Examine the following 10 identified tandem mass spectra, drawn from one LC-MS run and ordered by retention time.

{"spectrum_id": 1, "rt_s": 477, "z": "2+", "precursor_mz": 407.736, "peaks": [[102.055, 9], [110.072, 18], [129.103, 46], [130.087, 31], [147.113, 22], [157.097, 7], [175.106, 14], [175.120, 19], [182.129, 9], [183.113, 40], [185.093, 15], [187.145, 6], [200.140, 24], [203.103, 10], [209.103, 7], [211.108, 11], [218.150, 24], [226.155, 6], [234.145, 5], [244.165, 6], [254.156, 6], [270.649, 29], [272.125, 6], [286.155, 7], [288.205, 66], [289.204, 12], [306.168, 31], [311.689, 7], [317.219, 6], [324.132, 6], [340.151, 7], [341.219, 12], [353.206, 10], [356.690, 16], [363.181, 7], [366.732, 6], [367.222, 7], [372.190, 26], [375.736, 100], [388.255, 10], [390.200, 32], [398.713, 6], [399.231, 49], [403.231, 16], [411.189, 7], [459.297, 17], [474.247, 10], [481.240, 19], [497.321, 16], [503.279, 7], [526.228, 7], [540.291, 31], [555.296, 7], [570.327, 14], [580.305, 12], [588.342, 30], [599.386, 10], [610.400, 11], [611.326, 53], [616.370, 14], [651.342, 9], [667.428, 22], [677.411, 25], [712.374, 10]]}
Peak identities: 147.11 (y1 +K), 244.17 (y2 +P), 341.22 (y3 +P), 497.32 (y4 +R), 610.40 (y5 +I), 667.43 (y6 +G), 474.25 (b4), 286.16 (b5^2+ +P), 129.10 (y1-H2O), 130.09 (y1-NH3), 226.16 (y2-H2O), 375.74 (precursor-CH4SO^2+)
Top hit: M[+15.9949]GIRPPK
Probability correct: 0.90
Alternative assignments: none
Further peaks fit a co-eluting peptide: TTAHDIR, 2+, precursor 407.22. Ions: 175.12 (y1), 203.10 (b2), 288.21 (y2), 403.23 (y3), 526.23 (b5), 540.29 (y4), 611.33 (y5), 712.37 (y6)

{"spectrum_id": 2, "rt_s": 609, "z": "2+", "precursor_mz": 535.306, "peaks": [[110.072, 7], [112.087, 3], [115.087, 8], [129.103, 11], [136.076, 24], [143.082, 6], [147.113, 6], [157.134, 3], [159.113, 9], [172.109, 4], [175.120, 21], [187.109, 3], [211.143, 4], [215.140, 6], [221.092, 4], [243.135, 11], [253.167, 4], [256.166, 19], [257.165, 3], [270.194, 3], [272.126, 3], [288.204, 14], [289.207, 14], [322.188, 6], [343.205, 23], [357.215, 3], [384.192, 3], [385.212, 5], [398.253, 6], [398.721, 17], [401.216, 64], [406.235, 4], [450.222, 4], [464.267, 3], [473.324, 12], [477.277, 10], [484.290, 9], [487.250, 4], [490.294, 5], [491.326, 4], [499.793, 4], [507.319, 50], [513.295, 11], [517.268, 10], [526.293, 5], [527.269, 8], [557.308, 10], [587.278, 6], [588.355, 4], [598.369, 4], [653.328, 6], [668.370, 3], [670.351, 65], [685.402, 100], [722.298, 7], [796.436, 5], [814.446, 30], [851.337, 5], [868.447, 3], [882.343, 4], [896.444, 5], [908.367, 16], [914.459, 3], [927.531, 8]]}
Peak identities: 147.11 (y1 +K), 473.32 (y4 +AVR), 588.36 (y5 +D), 685.40 (y6 +P), 343.21 (y6^2+), 814.45 (y7 +E), 927.53 (y8 +I), 464.27 (y8^2+), 499.79 (y9^2+ +A), 143.08 (b2 +AA), 256.17 (b3 +I), 385.21 (b4 +E), 129.10 (y1-H2O), 668.37 (y6-NH3), 796.44 (y7-H2O), 398.72 (y7-H2O^2+), 115.09 (a2), 357.22 (a4), 112.09 (R-NH3 immonium)
Top hit: AAIEPDAVRK
Probability correct: 0.99
Alternative assignments: none
Further peaks fit a co-eluting peptide: RVLDADPER, 2+, precursor 535.79. Ions: 175.12 (y1), 401.22 (y3), 484.29 (b4), 587.28 (y5), 670.35 (b6), 914.46 (y8)

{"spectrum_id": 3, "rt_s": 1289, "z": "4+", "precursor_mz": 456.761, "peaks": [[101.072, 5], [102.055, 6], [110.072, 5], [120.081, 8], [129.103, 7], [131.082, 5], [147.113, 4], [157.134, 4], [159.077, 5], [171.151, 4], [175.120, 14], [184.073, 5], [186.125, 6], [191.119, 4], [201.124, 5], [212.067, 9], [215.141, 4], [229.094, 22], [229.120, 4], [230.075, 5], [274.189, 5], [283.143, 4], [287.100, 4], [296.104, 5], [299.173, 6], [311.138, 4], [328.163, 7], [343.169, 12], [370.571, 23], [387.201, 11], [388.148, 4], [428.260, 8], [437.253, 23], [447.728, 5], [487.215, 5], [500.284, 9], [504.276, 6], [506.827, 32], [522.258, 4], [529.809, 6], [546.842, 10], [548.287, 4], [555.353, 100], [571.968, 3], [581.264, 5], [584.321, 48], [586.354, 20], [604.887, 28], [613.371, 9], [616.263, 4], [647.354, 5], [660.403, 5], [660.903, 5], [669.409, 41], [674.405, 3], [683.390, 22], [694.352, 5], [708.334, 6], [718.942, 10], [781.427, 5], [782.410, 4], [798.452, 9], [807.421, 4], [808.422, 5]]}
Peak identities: 175.12 (y1 +R), 506.83 (y8^2+), 555.35 (y9^2+ +P), 370.57 (y9^3+), 604.89 (y10^2+ +V), 669.41 (y11^2+ +E), 718.94 (y12^2+ +V), 159.08 (b2 +TG), 388.15 (b4 +DN), 487.22 (b5 +V), 616.26 (b6 +E), 546.84 (y9-NH3^2+), 660.40 (y11-H2O^2+), 131.08 (a2), 201.12 (internal-VE-CO), 229.12 (internal-VE), 287.10 (internal-GDN), 102.06 (E immonium), 120.08 (F immonium), 660.90 (y11-H2O^2+ isotope)
Top hit: TGDNVEVPPKRLPVFR
Probability correct: 0.90
Alternative assignments: none

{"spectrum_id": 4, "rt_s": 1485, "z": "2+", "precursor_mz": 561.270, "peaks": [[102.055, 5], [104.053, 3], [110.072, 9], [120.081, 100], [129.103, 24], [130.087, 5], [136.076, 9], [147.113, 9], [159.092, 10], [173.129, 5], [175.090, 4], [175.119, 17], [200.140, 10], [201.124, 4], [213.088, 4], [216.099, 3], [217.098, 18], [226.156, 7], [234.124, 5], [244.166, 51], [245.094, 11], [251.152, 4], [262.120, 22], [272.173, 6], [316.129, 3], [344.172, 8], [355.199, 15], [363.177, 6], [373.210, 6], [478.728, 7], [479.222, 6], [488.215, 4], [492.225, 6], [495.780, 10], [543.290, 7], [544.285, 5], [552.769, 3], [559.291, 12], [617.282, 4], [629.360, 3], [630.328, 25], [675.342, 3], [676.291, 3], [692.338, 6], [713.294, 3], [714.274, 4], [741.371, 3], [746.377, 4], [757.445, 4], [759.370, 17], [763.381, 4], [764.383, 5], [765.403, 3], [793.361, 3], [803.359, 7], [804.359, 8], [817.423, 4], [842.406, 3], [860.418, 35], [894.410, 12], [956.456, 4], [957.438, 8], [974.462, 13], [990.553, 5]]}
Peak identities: 147.11 (y1 +K), 244.17 (y2 +P), 373.21 (y3 +E), 559.29 (y4 +W), 630.33 (y5 +A), 759.37 (y6 +E), 860.42 (y7 +T), 974.46 (y8 +N), 262.12 (b2 +FN), 129.10 (y1-H2O), 130.09 (y1-NH3), 226.16 (y2-H2O), 355.20 (y3-H2O), 842.41 (y7-H2O), 956.46 (y8-H2O), 957.44 (y8-NH3), 478.73 (y8-H2O^2+), 479.22 (y8-NH3^2+), 245.09 (b2-NH3), 234.12 (a2), 216.10 (internal-NT), 316.13 (internal-WE), 488.22 (internal-TEAW), 102.06 (E immonium), 120.08 (F immonium), 159.09 (W immonium)
Top hit: FNTEAWEPK
Probability correct: 0.99
Alternative assignments: none
Further peaks fit a co-eluting peptide: TGTREEELASLEGMR, 3+, precursor 560.28. Ions: 175.12 (y1), 492.23 (y4), 692.34 (y6), 763.38 (y7), 803.36 (b7)

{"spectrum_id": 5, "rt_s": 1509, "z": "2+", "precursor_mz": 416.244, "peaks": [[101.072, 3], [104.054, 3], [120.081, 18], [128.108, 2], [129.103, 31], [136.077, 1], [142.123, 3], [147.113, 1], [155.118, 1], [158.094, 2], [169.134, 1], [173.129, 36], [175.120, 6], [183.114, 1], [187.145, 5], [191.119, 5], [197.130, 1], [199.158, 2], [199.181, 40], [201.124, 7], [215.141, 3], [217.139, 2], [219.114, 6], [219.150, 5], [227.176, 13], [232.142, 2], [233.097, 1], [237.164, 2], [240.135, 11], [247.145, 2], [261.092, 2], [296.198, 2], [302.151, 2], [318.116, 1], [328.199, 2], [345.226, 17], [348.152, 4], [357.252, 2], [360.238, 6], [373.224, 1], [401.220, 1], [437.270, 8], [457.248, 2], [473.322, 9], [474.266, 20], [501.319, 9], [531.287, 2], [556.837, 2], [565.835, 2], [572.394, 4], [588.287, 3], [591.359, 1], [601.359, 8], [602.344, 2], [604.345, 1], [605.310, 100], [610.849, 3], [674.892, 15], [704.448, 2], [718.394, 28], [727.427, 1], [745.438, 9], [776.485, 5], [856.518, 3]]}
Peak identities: 175.12 (y1 +R), 345.23 (y3 +GL), 474.27 (y4 +E), 605.31 (y5 +M), 718.39 (y6 +L), 227.18 (b2 +LL), 158.09 (y1-NH3), 328.20 (y3-NH3), 588.29 (y5-NH3), 199.18 (a2), 233.10 (internal-ME-CO), 261.09 (internal-ME), 318.12 (internal-MEG), 104.05 (M immonium)
Top hit: LLMEGLR
Probability correct: 0.99
Alternative assignments: none
Further peaks fit a co-eluting peptide: ITVFAEKPGFVIGRK, 4+, precursor 416.25. Ions: 147.11 (y1), 215.14 (b2), 360.24 (y3), 473.32 (y4), 572.39 (y5), 776.49 (y7)

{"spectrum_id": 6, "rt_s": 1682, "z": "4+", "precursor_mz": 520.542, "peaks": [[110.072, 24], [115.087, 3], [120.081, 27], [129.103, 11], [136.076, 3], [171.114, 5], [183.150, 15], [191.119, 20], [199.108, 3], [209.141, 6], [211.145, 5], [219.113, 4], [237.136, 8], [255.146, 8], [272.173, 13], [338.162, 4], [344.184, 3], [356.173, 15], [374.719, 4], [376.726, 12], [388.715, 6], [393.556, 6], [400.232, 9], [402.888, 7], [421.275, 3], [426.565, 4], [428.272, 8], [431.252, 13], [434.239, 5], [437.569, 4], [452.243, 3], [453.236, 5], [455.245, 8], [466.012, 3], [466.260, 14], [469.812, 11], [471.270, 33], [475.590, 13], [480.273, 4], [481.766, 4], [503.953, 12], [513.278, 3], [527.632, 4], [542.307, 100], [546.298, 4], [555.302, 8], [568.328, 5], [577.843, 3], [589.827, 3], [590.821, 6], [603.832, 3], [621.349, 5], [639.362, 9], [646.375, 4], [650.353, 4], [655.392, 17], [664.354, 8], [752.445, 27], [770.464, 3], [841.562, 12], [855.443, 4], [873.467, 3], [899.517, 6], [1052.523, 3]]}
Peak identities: 272.17 (y2 +PR), 400.23 (y3 +Q), 471.27 (y4 +A), 542.31 (y5 +A), 655.39 (y6 +I), 752.45 (y7 +P), 376.73 (y7^2+), 899.52 (y8 +F), 466.01 (y16^4+), 219.11 (b2 +AF), 356.17 (b3 +H), 455.25 (b4 +V), 568.33 (b5 +L), 639.36 (b6 +A), 388.72 (b7^2+ +H), 453.24 (b8^2+ +E), 590.82 (b10^2+ +FK), 664.35 (b11^2+ +F), 475.59 (b12^3+ +P), 255.15 (y2-NH3), 338.16 (b3-H2O), 621.35 (b6-H2O), 191.12 (a2), 183.15 (internal-PI-CO), 209.14 (internal-HV-CO), 211.15 (internal-PI), 237.14 (internal-HV), 110.07 (H immonium), 120.08 (F immonium)
Top hit: AFHVLAHEFKFPIAAQPR
Probability correct: 0.99
Alternative assignments: none

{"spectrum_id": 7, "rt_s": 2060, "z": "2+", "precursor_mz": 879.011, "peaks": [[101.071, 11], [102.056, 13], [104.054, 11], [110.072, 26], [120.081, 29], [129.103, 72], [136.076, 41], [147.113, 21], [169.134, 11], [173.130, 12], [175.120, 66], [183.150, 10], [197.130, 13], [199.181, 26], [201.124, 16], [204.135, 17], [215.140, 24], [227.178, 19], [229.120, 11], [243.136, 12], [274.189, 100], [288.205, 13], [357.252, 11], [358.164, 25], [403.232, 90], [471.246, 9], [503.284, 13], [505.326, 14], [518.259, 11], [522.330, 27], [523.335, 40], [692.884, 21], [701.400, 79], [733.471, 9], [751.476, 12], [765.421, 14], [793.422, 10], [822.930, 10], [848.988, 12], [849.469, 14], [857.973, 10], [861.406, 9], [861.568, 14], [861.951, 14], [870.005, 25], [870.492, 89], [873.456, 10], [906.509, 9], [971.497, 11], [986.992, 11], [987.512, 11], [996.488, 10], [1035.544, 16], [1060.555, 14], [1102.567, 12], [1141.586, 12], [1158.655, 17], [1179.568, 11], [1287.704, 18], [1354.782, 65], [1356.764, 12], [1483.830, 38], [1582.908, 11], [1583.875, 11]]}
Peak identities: 175.12 (y1 +R), 274.19 (y2 +V), 403.23 (y3 +E), 518.26 (y4 +D), 793.42 (y6 +FK), 906.51 (y7 +L), 1035.54 (y8 +E), 701.40 (y11^2+ +PLR), 227.18 (b2 +LI), 1354.78 (b11), 1483.83 (b12 +E), 1582.91 (b13 +V), 1287.70 (y10-NH3), 692.88 (y11-NH3^2+), 199.18 (a2), 870.01 (precursor-H2O^2+), 870.49 (precursor-NH3^2+), 201.12 (internal-EV-CO), 215.14 (internal-IE-CO), 229.12 (internal-EV), 243.14 (internal-IE), 102.06 (E immonium), 120.08 (F immonium)
Top hit: LIEPLRELFKDEVR
Probability correct: 0.99
Alternative assignments: none

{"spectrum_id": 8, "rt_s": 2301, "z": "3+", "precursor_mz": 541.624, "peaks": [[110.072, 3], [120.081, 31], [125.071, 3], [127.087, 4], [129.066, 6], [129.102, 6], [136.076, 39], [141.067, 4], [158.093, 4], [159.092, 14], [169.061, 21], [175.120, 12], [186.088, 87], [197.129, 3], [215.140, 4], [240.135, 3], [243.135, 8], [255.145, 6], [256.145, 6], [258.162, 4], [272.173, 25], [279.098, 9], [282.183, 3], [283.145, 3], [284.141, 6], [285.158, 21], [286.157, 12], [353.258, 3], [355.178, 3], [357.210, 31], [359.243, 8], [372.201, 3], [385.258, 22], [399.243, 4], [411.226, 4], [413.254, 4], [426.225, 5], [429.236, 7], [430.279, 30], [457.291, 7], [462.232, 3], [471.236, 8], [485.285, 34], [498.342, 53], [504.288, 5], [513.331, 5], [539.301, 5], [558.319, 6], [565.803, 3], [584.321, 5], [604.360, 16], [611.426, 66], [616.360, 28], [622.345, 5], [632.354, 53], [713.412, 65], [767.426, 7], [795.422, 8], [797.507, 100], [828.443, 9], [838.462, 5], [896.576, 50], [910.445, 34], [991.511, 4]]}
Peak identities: 175.12 (y1 +R), 359.24 (y3 +AL), 430.28 (y4 +A), 616.36 (y5 +W), 713.41 (y6 +P), 357.21 (y6^2+), 828.44 (y7 +D), 991.51 (y8 +Y), 372.20 (b4), 485.29 (b5 +L), 632.35 (b6 +F), 795.42 (b7 +Y), 910.45 (b8 +D), 158.09 (y1-NH3), 413.25 (y4-NH3), 355.18 (b4-NH3), 457.29 (a5), 604.36 (a6), 767.43 (a7), 539.30 (internal-PWAAL), 120.08 (F immonium), 136.08 (Y immonium), 159.09 (W immonium)
Top hit: RGASLFYDPWAALR
Probability correct: 0.99
Alternative assignments: none
Further peaks fit a co-eluting peptide: GQVWLLLPR, 2+, precursor 541.33. Ions: 186.09 (b2), 272.17 (y2), 285.16 (b3), 385.26 (y3), 471.24 (b4), 498.34 (y4), 584.32 (b5), 611.43 (y5), 797.51 (y6), 896.58 (y7)

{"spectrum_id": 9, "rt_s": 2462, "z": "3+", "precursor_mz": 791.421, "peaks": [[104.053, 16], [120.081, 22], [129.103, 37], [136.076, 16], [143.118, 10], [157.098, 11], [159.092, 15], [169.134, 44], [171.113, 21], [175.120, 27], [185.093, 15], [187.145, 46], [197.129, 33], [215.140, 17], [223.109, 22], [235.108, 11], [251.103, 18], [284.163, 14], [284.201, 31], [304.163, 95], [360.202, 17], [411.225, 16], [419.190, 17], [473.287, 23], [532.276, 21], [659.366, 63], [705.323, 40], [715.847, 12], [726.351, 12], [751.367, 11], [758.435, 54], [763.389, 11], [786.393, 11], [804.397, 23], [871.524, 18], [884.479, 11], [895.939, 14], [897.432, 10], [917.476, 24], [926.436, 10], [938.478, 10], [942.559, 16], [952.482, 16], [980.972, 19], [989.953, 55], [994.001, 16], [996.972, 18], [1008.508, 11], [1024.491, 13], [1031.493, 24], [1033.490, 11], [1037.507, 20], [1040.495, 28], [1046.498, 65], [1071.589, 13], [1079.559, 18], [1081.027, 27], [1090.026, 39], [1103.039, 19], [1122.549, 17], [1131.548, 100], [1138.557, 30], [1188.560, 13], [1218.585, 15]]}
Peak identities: 175.12 (y1 +R), 360.20 (y3 +QG), 473.29 (y4 +L), 659.37 (y5 +W), 758.44 (y6 +V), 871.52 (y7 +I), 942.56 (y8 +A), 884.48 (y16^2+), 1079.56 (y20^2+), 215.14 (b2 +TL), 1188.56 (b12), 715.85 (b14^2+ +IE), 751.37 (b15^2+ +A), 763.39 (y14-NH3^2+), 197.13 (b2-H2O), 187.15 (a2), 284.20 (internal-AIV), 120.08 (F immonium), 159.09 (W immonium)
Top hit: TLGGFEPKAGDDIEAIVWLQGR
Probability correct: 0.99
Alternative assignments: none

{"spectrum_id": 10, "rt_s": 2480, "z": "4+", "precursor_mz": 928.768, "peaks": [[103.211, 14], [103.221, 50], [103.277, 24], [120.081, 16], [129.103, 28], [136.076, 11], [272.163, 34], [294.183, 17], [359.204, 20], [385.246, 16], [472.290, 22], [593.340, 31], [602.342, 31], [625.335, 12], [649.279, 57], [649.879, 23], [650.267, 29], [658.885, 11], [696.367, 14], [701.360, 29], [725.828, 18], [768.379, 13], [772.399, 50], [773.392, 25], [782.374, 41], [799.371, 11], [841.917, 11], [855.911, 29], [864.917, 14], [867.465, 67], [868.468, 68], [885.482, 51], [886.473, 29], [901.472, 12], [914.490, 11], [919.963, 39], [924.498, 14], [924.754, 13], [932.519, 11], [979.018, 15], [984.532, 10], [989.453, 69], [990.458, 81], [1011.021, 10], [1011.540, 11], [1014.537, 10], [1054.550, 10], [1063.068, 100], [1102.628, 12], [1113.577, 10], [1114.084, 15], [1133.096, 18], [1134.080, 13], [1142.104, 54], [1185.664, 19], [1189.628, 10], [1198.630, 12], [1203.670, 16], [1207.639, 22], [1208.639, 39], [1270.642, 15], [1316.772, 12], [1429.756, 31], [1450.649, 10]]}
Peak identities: 359.20 (y3 +SPR), 472.29 (y4 +L), 701.36 (y6 +ND), 772.40 (y7 +A), 885.48 (y8 +L), 984.53 (y9 +V), 1429.76 (y13), 979.02 (y19^2+), 1014.54 (y20^2+ +A), 1063.07 (y21^2+ +P), 1113.58 (y22^2+ +T), 1142.10 (y23^2+ +G), 1198.63 (y24^2+ +L), 272.16 (b3 +TGI), 385.25 (b4 +I), 932.52 (b9), 1102.63 (b11 +GL), 1203.67 (b12 +T), 602.34 (b12^2+), 1316.77 (b13 +L), 658.89 (b13^2+), 867.47 (y8-H2O), 868.47 (y8-NH3), 1054.55 (y21-NH3^2+), 1133.10 (y23-H2O^2+), 1189.63 (y24-H2O^2+), 1185.66 (b12-H2O), 593.34 (b12-H2O^2+), 649.88 (b13-H2O^2+), 924.50 (precursor-NH3^4+), 120.08 (F immonium), 924.75 (precursor-NH3^4+ isotope), 1114.08 (y22^2+ isotope)
Top hit: TGIITFKGNGLTLLGTPAGVGDKAPSFNVLANDLSPR
Probability correct: 0.99
Alternative assignments: none

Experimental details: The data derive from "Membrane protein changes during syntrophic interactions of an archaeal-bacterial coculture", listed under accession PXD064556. Species in the dataset: Nitratidesulfovibrio vulgaris str. Hildenborough and Methanococcus maripaludis S2. The study examines how membrane proteins change when the methanogenic archaeon Methanococcus maripaludis grows in syntrophic coculture with the bacterium Desulfovibrio vulgaris. Monocultures of each partner and cocultures were grown anaerobically in CCMA medium to stationary phase, in 5 biological replicates each, and analysed by label-free proteomics. Experimental condition: material: whole cells; medium: CCMA medium, anaerobic, 37 °C; time: stationary phase. Proteolysis was carried out with trypsin. Fragmentation: HCD; instrument: Orbitrap Exploris 480.